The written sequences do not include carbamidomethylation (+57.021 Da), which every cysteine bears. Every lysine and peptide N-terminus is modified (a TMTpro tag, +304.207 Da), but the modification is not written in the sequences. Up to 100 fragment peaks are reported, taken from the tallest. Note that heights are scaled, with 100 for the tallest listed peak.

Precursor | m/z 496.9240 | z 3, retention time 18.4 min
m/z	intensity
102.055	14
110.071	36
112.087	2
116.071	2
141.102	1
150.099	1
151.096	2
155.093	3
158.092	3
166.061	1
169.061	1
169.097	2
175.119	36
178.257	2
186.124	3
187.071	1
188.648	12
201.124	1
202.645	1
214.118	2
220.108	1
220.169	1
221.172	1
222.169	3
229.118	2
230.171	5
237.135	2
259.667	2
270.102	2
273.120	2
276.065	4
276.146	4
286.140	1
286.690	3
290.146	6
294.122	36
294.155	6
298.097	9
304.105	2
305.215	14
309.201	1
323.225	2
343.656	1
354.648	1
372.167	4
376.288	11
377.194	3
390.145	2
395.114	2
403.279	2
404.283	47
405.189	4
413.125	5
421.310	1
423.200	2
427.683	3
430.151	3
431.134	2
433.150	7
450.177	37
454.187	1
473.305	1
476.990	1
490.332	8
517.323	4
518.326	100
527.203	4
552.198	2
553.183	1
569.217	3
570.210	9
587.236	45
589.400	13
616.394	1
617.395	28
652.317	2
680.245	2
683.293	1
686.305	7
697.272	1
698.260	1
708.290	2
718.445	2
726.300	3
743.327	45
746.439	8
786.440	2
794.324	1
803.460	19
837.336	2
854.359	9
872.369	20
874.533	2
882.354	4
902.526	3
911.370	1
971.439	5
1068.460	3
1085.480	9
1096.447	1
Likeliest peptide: VNVEGVHCDR - 0.99
Elemental formula: C55[13C]7H102N18[15N]2O20S; Monoisotopic mass: 1487.7476 Da; Cleavages seen: 9 of 9; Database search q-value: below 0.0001; Species: Mus musculus; Stretches of unproven order: none
Peak identities: 175.119: y1 +R | 290.146: y2 +D | 450.177: y3 +C | 587.236: y4 +H | 294.122: y4++ | 686.305: y5 +V | 343.656: y5++ | 743.327: y6 +G | 372.167: y6++ | 872.369: y7 +E | 971.439: y8 +V | 1085.480: y9 +N | 404.283: b1 +V | 518.326: b2 +N | 617.395: b3 +V | 746.439: b4 +E | 803.460: b5 +G | 902.526: b6 +V | 158.092: y1-NH3 | 273.120: y2-NH3 | 433.150: y3-NH3 | 570.210: y4-NH3 | 726.300: y6-NH3 | 854.359: y7-H2O | 427.683: y7-H2O++ | 1068.460: y9-NH3 | 786.440: b5-NH3 | 376.288: a1 | 490.332: a2 | 589.400: a3 | 718.445: a4 | 874.533: a6 | 169.061: int EG-H2O | 186.124: int NV-CO | 187.071: int EG | 201.124: int VE-CO | 214.118: int NV | 229.118: int VE | 237.135: int VH | 270.102: int HC-CO | 276.065: int CD | 286.140: int VEG | 294.155: int GVH | 298.097: int HC | 413.125: int HCD | 423.200: int EGVH | 454.187: int GVHC | 102.055: imm E | 110.071: imm H | 112.087: imm R-NH3 | 305.215: whole tag

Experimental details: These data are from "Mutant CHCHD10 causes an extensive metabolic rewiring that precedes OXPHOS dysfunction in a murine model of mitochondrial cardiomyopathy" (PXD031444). Sample source (organism): Mus musculus. Conditions of this sample: material: heart. Digestion protease: trypsin. The measurements used Orbitrap Fusion Lumos as the mass spectrometer and HCD for fragmentation.